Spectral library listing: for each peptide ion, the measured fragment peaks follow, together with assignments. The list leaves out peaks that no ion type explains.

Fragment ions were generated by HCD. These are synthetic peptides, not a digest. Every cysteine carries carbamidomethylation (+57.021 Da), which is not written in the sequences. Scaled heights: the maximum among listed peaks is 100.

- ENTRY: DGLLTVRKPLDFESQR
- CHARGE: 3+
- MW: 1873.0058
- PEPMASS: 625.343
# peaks
peak 120.081 18 <Imm-F>,
peak 175.119 4 <y1>,
peak 258.145 9 <a3>,
peak 286.140 38 <b3>,
peak 390.208 6 <y3>,
peak 399.228 8 <b4>,
peak 496.244 15 <y8^2>,
peak 519.255 5 <y4>,
peak 530.298 29 <y13^3>,
peak 567.995 18 <y14^3>,
peak 587.001 74 <y15^3>,
peak 604.855 22 <b11^2>,
peak 619.340 58 <prec-H2O^3>,
peak 638.346 9 <y10^2>,
peak 666.322 22 <y5>,
peak 687.878 25 <y11^2>,
peak 729.894 4 <y12-NH3^2>,
peak 738.403 100 <y12^2>,
peak 781.349 12 <y6>,
peak 794.944 79 <y13^2>,
peak 991.495 5 <y8>
Estimated confidence: 99%

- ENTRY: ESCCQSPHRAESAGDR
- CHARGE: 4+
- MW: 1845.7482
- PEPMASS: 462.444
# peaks
peak 133.042 12 <Imm-C(cam)>,
peak 189.088 5 <a2>,
peak 199.071 12 <b2-H2O>,
peak 359.102 11 <b3-H2O>,
peak 365.852 6 <y10^3>,
peak 394.860 39 <y11^3>,
peak 408.424 23 <y14^4>,
peak 408.676 16 <y14^4 M+1>,
peak 418.207 5 <y4>,
peak 430.185 8 <y15^4>,
peak 430.436 10 <y15^4 M+1>,
peak 437.545 29 <y12^3>,
peak 457.935 25 <prec-H2O^4>,
peak 458.190 27 <prec-NH3^4>,
peak 458.444 19 <prec-NH3^4 M+1>,
peak 490.888 100 <y13^3>,
peak 505.237 6 <y5>,
peak 544.229 55 <y14^3>,
peak 548.266 26 <y10^2>,
peak 573.244 19 <y15^3>,
peak 591.783 16 <y11^2>
Estimated confidence: 99%